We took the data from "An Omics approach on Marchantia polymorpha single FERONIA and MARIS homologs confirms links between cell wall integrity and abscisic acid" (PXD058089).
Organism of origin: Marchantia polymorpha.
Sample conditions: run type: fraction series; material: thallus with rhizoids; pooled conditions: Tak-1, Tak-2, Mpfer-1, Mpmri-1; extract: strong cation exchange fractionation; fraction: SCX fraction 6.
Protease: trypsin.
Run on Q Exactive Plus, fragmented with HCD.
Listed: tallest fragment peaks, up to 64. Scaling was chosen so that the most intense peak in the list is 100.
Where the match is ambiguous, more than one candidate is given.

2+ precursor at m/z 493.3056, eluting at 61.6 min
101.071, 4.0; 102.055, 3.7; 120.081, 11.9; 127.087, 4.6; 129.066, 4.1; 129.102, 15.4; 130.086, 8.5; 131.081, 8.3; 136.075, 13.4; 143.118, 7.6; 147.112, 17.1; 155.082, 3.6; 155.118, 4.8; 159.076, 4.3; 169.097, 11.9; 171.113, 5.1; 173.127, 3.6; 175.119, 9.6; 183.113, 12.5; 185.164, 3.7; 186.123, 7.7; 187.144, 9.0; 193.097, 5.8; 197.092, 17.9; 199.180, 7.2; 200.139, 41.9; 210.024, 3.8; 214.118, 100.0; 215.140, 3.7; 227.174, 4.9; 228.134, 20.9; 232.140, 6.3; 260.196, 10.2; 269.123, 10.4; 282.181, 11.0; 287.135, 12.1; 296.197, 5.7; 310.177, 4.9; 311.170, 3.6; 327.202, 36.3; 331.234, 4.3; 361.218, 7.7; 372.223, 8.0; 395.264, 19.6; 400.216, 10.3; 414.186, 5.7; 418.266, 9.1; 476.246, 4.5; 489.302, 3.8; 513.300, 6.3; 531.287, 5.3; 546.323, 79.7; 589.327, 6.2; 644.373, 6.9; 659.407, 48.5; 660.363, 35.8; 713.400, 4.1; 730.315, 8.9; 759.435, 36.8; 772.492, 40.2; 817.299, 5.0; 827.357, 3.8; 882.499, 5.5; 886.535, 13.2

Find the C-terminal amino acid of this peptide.
Lysine, K.

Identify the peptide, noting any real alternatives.
VNLIGASAIK
ID confidence: very high, 99%
Other candidates: -

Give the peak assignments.
147.11 → y1
260.20 → y2
331.23 → y3
418.27 → y4
489.30 → y5
546.32 → y6
659.41 → y7
772.49 → y8
886.54 → y9
214.12 → b2
327.20 → b3
129.10 → y1-18
130.09 → y1-17
197.09 → b2-17
310.18 → b3-17
186.12 → a2
101.07 → int GA-28
129.07 → int GA
131.08 → int AS-28
143.12 → int IG-28
159.08 → int AS
171.11 → int IG
199.18 → int LI-28
200.14 → int NL-28
227.17 → int LI
228.13 → int NL
287.14 → int GASA

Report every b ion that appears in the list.
b2 and b3.

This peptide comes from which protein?
C2 domain-containing protein (AXG93_786s1260, A0A176WI79), residues 8 to 17.

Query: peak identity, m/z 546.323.
Peak at m/z 546.323, assigned y6: the last 6 residues (GASAIK), charge 1+.

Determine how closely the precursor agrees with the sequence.
The calculated m/z comes out at 493.3057, for an error of -0.1 ppm.